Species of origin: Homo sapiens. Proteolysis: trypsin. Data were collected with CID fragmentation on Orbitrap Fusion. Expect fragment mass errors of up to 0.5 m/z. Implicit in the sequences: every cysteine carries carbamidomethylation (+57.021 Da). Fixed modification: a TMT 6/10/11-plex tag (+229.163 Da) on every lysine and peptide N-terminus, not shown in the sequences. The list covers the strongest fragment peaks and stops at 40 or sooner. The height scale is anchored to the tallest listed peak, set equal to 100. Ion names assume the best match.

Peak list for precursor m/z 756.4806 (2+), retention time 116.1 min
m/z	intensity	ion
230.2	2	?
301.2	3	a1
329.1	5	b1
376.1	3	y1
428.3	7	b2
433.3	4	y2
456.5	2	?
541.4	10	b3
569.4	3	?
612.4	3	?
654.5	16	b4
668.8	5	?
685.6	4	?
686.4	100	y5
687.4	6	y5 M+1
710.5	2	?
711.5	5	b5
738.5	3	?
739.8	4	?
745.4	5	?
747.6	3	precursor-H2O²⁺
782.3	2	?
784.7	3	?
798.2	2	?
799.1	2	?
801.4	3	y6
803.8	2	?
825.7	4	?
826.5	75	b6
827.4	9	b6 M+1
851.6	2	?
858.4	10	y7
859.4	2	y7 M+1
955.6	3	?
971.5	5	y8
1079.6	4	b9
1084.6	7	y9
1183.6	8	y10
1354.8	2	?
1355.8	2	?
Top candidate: VVLLGDPGVGK
Assignment confidence: almost certain
Modified residues: only the fixed ones
Elemental formula: C64[13C]8H124N14[15N]2O18
Precursor error: -1.5 ppm
Cleavages seen: 8 of 10
Taxon: Homo sapiens
Observed mass: 1510.947 Da
Stretches of unproven order: P7-V9